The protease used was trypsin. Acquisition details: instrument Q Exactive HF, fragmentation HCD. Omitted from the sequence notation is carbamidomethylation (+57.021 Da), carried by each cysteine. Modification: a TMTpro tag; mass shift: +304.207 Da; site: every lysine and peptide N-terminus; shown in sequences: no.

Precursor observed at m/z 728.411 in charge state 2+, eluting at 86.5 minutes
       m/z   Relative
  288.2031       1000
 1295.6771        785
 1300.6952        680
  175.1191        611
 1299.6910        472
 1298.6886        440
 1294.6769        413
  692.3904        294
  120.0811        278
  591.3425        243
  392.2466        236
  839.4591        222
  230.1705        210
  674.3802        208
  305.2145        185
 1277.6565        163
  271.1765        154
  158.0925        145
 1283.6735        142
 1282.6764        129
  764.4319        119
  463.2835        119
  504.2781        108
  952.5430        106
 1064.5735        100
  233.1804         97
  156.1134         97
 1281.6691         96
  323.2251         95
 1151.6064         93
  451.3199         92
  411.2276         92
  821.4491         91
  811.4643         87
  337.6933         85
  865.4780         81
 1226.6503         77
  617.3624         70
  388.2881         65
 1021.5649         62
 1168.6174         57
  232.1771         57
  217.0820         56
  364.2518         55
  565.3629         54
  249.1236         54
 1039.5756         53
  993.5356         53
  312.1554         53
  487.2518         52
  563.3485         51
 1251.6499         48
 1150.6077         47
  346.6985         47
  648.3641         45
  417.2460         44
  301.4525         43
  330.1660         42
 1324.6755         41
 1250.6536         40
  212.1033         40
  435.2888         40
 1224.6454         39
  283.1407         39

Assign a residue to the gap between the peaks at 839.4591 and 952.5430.
The match is leucine or isoleucine (L/I): gap 113.0839, residue mass 113.0841.

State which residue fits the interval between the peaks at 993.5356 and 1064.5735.
Difference 71.0379, in line with alanine (A) (residue mass 71.0371).

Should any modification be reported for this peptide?
No, none to report.

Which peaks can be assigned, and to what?
| m/z | ion |
|---|---|
| 175.1191 | y1 +R |
| 288.2031 | y2 +I |
| 417.2460 | y3 +E |
| 504.2781 | y4 +S |
| 617.3624 | y5 +L |
| 764.4319 | y6 +F |
| 865.4780 | y7 +T |
| 993.5356 | y8 +Q |
| 1064.5735 | y9 +A |
| 392.2466 | b1 +S |
| 463.2835 | b2 +A |
| 591.3425 | b3 +Q |
| 692.3904 | b4 +T |
| 839.4591 | b5 +F |
| 952.5430 | b6 +L |
| 1039.5756 | b7 +S |
| 1168.6174 | b8 +E |
| 158.0925 | y1-NH3 |
| 271.1765 | y2-NH3 |
| 487.2518 | y4-NH3 |
| 674.3802 | b4-H2O |
| 821.4491 | b5-H2O |
| 1021.5649 | b7-H2O |
| 1150.6077 | b8-H2O |
| 364.2518 | a1 |
| 435.2888 | a2 |
| 563.3485 | a3 |
| 811.4643 | a5 |
| 217.0820 | SE internal |
| 249.1236 | TF internal |
| 312.1554 | LSE-H2O internal |
| 330.1660 | LSE internal |
| 120.0811 | imm(F) |
| 305.2145 | cleaved tag |

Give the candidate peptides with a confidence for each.
SAQTFLSEIR
Confidence: 99%

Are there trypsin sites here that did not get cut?
No, none.

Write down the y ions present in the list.
y1, y2, y3, y4, y5, y6, y7, y8 and y9.